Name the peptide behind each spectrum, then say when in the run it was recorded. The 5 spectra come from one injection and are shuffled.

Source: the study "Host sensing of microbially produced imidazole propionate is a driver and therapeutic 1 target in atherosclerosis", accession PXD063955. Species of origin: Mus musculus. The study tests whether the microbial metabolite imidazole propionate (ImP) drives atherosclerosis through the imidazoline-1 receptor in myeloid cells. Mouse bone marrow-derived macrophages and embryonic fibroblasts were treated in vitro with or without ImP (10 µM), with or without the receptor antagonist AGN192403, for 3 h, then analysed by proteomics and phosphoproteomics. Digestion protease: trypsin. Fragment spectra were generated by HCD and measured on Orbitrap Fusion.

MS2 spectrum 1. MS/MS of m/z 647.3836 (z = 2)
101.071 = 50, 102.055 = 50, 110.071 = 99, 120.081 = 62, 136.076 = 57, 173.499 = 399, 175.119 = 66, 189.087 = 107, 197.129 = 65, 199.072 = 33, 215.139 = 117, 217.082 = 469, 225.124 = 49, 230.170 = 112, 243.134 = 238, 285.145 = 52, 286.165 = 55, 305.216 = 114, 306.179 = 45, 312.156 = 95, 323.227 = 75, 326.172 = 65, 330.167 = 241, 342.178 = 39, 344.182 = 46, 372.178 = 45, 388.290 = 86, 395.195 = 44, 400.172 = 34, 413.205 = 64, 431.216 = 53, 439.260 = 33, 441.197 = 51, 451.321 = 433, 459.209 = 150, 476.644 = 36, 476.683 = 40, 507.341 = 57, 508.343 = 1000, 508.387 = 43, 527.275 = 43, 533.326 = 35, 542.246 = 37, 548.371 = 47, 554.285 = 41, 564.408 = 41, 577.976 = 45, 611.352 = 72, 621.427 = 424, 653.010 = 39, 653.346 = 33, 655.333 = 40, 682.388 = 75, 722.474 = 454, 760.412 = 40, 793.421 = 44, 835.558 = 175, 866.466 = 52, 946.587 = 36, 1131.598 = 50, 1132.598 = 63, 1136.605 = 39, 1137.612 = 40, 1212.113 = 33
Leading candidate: SELELTLGK[TMTpro]
Confidence in the match: 0.99
Alternative assignments: none close
Annotation:
451.321 → y1
508.343 → y2
621.427 → y3
722.474 → y4
835.558 → y5
217.082 → b2
330.167 → b3
459.209 → b4
946.587 → y6-H2O
199.072 → b2-H2O
312.156 → b3-H2O
441.197 → b4-H2O
554.285 → b5-H2O
655.333 → b6-H2O
189.087 → a2
431.216 → a4
197.129 → internal LT-H2O
215.139 → internal LT
225.124 → internal EL-H2O
243.134 → internal EL
326.172 → internal ELT-H2O
344.182 → internal ELT
372.178 → internal ELE
102.055 → Imm-E
305.216 → intact tag
Recorded at 146.5 min

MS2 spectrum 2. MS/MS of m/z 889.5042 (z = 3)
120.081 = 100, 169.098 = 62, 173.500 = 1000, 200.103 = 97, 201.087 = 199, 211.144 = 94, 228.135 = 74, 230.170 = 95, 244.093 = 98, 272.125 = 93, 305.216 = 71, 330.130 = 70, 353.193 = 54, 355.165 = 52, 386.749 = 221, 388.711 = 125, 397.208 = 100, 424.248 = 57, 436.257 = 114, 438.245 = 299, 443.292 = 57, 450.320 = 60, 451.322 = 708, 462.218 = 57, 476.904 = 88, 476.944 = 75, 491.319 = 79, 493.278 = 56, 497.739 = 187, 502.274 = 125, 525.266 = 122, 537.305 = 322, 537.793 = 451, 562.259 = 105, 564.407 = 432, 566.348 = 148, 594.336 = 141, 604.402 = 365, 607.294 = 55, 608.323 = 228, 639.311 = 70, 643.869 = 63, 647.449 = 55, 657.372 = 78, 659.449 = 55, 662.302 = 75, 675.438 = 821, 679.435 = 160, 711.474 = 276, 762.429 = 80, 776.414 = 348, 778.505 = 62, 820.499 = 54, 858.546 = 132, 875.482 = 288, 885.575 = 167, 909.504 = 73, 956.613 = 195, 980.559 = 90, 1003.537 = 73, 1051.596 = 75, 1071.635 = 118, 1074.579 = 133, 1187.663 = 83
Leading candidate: [TMTpro]-TSDPAVQAIVLDTASDVLDK[TMTpro]
Confidence in the match: 0.90
Alternative assignments: none close
Annotation:
451.322 → y1
566.348 → y2
679.435 → y3
778.505 → y4
980.559 → y6
1051.596 → y7
608.323 → b3
776.414 → b5
875.482 → b6
1003.537 → b7
1074.579 → b8
1187.663 → b9
305.216 → intact tag
Recorded at 324.2 min

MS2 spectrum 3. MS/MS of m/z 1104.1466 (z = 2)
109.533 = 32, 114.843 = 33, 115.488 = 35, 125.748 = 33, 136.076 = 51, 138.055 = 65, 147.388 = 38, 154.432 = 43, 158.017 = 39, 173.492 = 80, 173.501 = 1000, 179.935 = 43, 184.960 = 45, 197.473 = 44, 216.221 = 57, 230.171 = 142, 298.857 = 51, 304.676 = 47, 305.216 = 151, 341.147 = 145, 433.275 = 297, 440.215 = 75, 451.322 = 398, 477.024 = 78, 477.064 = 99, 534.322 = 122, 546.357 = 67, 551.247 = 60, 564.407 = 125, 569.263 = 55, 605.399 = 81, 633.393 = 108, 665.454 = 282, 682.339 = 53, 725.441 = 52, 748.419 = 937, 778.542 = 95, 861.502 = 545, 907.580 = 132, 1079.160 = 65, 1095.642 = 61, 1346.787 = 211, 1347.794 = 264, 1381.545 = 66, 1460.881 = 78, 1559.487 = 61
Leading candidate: [TMTpro]-QTVDIPENVEITLK[TMTpro]
Confidence in the match: 0.99
Alternative assignments: none close
Annotation:
451.322 → y1
564.407 → y2
665.454 → y3
778.542 → y4
907.580 → y5
1346.787 → y9
433.275 → b1
534.322 → b2
633.393 → b3
748.419 → b4
861.502 → b5
605.399 → a3
1095.642 → precursor-NH3(2+)
341.147 → internal PEN
440.215 → internal PENV
569.263 → internal PENVE
682.339 → internal PENVEI
305.216 → intact tag
1347.794 → y9 13C
Recorded at 236.7 min

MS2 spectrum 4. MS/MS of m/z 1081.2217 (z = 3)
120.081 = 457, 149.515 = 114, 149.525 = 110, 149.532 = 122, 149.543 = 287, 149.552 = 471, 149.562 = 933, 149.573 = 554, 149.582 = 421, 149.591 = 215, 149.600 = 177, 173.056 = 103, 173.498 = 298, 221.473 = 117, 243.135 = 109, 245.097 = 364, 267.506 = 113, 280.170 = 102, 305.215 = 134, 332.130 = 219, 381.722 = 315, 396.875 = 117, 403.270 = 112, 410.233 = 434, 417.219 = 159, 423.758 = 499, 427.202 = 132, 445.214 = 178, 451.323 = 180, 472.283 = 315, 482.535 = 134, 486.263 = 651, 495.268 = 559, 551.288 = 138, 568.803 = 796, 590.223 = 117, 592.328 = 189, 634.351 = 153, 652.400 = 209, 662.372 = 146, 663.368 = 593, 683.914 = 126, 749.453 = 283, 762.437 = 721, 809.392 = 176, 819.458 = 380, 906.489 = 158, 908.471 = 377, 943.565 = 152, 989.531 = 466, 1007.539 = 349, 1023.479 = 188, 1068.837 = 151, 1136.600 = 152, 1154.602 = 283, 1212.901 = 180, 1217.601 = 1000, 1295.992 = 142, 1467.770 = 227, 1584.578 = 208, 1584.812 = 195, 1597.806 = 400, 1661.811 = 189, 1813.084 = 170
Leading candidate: [TMTpro]-GTEAVGSTFLEAIPM[Oxidation]SLPPDVEFNRPF
Confidence in the match: 0.90
Alternative assignments: [TMTpro]-GTEAVGSTFLEAIP[Oxidation]MSLPPDVEFNRPF - 0.05
The peaks do not settle the modification site.
Annotation (best match):
809.392 → y6
908.471 → y7
1217.601 → y10
1661.811 → y14
592.328 → b3
663.368 → b4
762.437 → b5
819.458 → b6
906.489 → b7
1007.539 → b8
1154.602 → b9
1467.770 → b12
1597.806 → y14-CH4SO
989.531 → b8-H2O
1136.600 → b9-H2O
332.130 → internal PM[Oxidation]S
445.214 → internal IPM[Oxidation]S
120.081 → Imm-F
305.215 → intact tag
Recorded at 343.5 min

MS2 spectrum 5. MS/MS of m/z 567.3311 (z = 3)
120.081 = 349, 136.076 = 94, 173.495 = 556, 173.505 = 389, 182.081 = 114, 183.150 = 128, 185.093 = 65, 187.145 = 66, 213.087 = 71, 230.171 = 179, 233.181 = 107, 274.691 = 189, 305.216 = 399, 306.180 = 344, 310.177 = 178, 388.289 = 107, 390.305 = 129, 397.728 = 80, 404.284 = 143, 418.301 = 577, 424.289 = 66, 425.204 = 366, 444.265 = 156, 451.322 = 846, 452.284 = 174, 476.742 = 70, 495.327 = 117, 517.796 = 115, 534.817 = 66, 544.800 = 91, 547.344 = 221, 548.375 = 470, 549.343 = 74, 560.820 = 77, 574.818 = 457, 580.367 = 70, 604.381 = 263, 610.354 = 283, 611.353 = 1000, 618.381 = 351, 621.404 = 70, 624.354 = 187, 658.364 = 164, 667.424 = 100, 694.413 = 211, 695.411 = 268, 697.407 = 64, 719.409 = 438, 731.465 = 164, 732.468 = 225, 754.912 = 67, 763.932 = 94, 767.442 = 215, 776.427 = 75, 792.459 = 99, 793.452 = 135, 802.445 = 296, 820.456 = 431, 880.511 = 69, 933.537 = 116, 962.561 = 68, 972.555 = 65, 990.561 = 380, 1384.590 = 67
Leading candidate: [TMTpro]-LWN[Deamidated]TLGVC[Carbamidomethyl]K[TMTpro]
Confidence in the match: 0.99
Alternative assignments: none close
Annotation:
451.322 → y1
611.353 → y2
306.180 → y2(2+)
767.442 → y4
418.301 → b1
604.381 → b2
719.409 → b3
820.456 → b4
933.537 → b5
990.561 → b6
802.445 → b4-H2O
972.555 → b6-H2O
390.305 → a1
792.459 → a4
962.561 → a6
305.216 → intact tag
Recorded at 232.8 min